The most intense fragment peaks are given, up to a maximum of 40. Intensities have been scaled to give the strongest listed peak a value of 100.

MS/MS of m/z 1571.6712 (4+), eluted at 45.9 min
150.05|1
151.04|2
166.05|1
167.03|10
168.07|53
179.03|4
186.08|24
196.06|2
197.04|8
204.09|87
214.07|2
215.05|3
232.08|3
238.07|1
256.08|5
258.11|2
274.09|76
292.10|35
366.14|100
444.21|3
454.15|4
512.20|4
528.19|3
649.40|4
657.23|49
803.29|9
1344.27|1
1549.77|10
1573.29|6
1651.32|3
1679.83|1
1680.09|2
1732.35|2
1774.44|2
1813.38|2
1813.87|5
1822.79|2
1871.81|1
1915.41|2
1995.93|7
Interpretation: no reliable match
Precursor neutral mass: 6282.656 Da

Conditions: Conditions of this sample: material: plasma. The peptides result from digestion with trypsin. Fragmentation was carried out by HCD.